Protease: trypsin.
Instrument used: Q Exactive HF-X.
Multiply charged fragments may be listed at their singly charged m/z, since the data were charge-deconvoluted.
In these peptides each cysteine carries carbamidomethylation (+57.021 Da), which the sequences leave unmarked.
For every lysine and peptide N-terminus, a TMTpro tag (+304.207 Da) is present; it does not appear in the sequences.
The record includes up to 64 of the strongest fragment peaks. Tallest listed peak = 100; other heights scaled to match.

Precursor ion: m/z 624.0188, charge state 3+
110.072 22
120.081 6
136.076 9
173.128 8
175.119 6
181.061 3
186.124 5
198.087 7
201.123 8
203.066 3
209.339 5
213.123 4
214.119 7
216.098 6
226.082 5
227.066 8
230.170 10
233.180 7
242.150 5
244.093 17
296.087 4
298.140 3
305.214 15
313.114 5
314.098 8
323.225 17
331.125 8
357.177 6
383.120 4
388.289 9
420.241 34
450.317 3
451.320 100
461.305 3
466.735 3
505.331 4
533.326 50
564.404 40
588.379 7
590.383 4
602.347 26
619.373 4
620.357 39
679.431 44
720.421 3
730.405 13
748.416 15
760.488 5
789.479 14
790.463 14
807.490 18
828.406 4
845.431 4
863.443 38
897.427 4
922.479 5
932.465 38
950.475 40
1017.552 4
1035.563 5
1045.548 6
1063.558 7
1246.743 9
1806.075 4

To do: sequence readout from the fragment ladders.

The precursor at m/z 624.0188 with charge 3+ has a neutral mass of 1869.035 Da.

y ladder, starting at 19.018 for water plus a proton, read from the C-terminus:
y1 451.320: +432.302 = K(+304.21)
y2 564.404: +113.084 = L/I
y3 679.431: +115.027 = D
y4 807.490: +128.059 = Q
From: last y ion; to: whole peptide (MH+); difference: 1062.55 = a stretch that the mass alone does not identify

b ladder, starting at 1.007 for a proton, read from the N-terminus:
b1 420.241: +419.234 = D with the terminal +304.21
b2 533.326: +113.085 = L/I
b3 620.357: +87.031 = S
b4 748.416: +128.059 = Q
b5 863.443: +115.027 = D
b6 950.475: +87.032 = S
b7 1063.558: +113.083 = L/I

The match is DISQDSLQDIK (calculated mass 1869.034 Da). The steps do not tell L from I, so the letters chosen there are not shown by the ladders.

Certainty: very high
Annotated peaks:
173.13: int(IS-CO)
198.09: int(SQ-H2O)
201.12: int(IS)
203.07: int(DS)
216.10: int(SQ)
242.15: int(LQ)
244.09: int(QD)
305.21: cleaved tag
313.11: int(SQD-H2O)
331.13: int(SQD)
357.18: int(LQD)
420.24: b1
451.32: y1
505.33: a2
533.33: b2
564.40: y2
602.35: b3-H2O
620.36: b3
679.43: y3
720.42: a4
730.41: b4-H2O
748.42: b4
789.48: y4-H2O
790.46: y4-NH3
807.49: y4
845.43: b5-H2O
863.44: b5
922.48: a6
932.47: b6-H2O
950.48: b6
1035.56: a7
1045.55: b7-H2O
1063.56: b7